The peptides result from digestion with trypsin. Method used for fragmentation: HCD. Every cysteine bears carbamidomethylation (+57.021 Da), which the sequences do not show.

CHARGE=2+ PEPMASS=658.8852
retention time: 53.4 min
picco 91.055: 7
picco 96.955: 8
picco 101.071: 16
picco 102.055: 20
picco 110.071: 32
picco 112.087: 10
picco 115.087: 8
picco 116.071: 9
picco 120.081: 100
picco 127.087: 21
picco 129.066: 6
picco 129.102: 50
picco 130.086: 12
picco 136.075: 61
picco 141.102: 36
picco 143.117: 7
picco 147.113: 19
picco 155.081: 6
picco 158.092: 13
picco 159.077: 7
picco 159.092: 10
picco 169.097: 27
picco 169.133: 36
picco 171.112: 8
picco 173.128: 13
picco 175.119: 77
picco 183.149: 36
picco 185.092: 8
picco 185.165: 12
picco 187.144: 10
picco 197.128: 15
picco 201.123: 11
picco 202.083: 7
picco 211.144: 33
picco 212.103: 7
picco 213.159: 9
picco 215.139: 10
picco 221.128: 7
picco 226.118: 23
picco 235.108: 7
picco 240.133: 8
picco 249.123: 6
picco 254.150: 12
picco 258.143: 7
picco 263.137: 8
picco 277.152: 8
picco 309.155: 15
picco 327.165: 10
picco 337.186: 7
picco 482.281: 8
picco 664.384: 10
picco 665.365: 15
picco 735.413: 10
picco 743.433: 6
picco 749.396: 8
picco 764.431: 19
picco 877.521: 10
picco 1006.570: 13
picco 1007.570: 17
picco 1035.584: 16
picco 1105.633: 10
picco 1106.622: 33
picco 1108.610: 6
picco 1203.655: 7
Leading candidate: LPAGTIVYLVN(+0.98)R
Estimated confidence: 98%
Mods: deamidation on N11; Molecular formula: C61H101N15O17; Monoisotopic mass: 1315.7500 Da; Mass error: +4.4 ppm; Explained intensity: 33%; Cleavages seen: 7 of 11; Measured neutral mass: 1315.756 Da; Residues whose order the peaks leave open: G4-T5, Y8-N11
Annotation: [(175.119, "y1"), (665.365, "y5"), (764.431, "y6"), (877.521, "y7"), (1035.584, "y9"), (1106.622, "y10"), (1203.655, "y11"), (211.144, "b2"), (158.092, "y1-17"), (183.149, "a2"), (226.118, "int PAG"), (327.165, "int PAGT"), (112.087, "imm R-17"), (136.075, "imm Y")]